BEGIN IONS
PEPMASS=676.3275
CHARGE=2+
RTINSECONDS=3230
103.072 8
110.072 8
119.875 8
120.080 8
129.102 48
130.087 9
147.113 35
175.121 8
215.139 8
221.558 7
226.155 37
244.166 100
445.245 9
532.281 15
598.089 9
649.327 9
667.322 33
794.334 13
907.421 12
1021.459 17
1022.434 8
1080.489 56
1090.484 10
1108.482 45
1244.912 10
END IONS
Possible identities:
- [Acetyl]-MDRWYLGGSPK 99%
Calculated mass: 1350.6391 Da
Bond coverage: 6 of 10
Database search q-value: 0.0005
Source protein: Isoform 2 of Sodium/potassium-transporting ATPase subunit gamma (FXYD2, P54710-2)
Species: Homo sapiens
Stretches of unproven order: M1-D2, R3-Y5
Fragment assignments:
129.10	y1-H2O
130.09	y1-NH3
147.11	y1
226.16	y2-H2O
244.17	y2
445.25	y5
532.28	y9 2+
667.32	p-H2O 2+
794.33	b5
907.42	b6
1021.46	b8
1080.49	a9
1090.48	b9-H2O
1108.48	b9

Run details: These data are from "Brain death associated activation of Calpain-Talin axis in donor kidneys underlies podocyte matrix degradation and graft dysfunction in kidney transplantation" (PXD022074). Organism of origin: Homo sapiens. Conditions of this sample: run type: fraction series; material: kidney cortex biopsy, pooled; fraction: gel slice 24. The protease here was trypsin. The data come from Q Exactive HF.